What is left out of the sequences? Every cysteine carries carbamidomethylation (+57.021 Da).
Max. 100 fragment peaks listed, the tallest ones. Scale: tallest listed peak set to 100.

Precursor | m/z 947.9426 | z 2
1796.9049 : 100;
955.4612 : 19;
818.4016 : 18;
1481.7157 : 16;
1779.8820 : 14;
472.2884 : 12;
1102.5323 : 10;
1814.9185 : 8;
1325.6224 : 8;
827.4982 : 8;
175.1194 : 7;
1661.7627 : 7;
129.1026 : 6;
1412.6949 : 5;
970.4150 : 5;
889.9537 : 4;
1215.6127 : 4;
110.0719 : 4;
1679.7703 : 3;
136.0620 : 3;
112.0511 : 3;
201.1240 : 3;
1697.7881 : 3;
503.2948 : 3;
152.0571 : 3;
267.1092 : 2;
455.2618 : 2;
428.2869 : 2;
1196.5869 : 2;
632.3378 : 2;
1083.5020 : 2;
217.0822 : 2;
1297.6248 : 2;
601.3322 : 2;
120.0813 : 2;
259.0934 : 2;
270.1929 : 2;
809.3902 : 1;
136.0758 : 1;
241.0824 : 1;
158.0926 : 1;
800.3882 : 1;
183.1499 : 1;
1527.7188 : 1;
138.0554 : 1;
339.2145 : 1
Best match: RIS[Phospho]EEEEDLIEPSIR (99%)
Elemental formula: C76H128N21O33P
Calculated monoisotopic mass: 1893.8721 Da
Mass error: -0.8 ppm
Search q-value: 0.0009
Source protein: Bromo domain-containing protein (A0A913YJV4)
Protein positions: 115-129
Residues the ladder does not order: R1-I2, S3-D8, P12-I14
Assigned peaks:
- y1 +R, 175.1194
- y4 +PSI, 472.2884
- y5 +E, 601.3322
- y7 +LI, 827.4982
- b2 +RI, 270.1929
- y1-NH3, 158.0926
- y4-NH3, 455.2618
- y13-H3PO4, 1527.7188
- b3-H3PO4, 339.2145
- b8-H3PO4, 970.4150
- b9-H3PO4, 1083.5020
- b10-H3PO4, 1196.5869
- b11-H3PO4, 1325.6224

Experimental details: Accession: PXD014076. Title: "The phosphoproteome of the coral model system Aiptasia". Species sampled: Exaiptasia diaphana. The sample: material: whole anemones; extract: TiO2 phosphopeptide enrichment after high pH fractionation. Cleavage enzyme: trypsin. The software merged each recognised isotope cluster into one peak at charge 1.